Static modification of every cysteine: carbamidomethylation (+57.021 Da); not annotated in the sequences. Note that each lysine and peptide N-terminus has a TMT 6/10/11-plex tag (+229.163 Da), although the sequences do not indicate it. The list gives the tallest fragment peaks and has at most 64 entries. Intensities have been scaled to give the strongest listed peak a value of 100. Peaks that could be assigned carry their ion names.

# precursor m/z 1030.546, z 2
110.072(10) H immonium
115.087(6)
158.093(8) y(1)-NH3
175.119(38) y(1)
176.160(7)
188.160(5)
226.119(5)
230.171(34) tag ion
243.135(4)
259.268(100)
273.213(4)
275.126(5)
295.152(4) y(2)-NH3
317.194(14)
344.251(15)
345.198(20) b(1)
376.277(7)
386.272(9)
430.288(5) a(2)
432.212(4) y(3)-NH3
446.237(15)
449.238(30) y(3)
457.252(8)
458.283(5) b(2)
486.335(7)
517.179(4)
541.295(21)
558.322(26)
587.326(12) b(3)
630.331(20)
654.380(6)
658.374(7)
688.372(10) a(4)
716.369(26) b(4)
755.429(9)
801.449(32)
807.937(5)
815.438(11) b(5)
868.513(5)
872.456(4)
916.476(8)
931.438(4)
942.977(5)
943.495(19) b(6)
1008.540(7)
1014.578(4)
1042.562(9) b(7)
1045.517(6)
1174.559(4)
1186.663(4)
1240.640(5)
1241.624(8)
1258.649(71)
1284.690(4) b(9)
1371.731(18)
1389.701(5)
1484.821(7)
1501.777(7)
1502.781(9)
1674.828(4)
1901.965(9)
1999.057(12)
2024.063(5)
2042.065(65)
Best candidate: DIEEVQVLEVIDHHR
Posterior probability: 95%
Modified residues: only the fixed ones | Molecular formula: C87[13C]4H147N24[15N]O29 | Calculated mass: 2059.0901 Da | Bond coverage: 10 of 14 | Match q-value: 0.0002 | Protein match: Manganese-dependent inorganic pyrophosphatase (ppaC, P37487) | Organism: Bacillus subtilis
Probably co-isolated: RGDITIEEDLIEEAAR, 2+, precursor 1030.05. Ions: y(3) 317.19, y(4) 446.24, b(3) 558.32, y(7) 801.45, y(8) 916.48, b(7) 1014.58, y(9) 1045.52, y(10) 1174.56, b(9) 1258.65, b(10) 1371.73, b(11) 1484.82, y(13) 1501.78

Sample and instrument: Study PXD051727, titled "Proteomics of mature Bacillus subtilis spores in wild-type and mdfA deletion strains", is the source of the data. The sample analysed here came from Bacillus subtilis PY79. Proteolysis was carried out with trypsin. Instrument of acquisition: Orbitrap Fusion.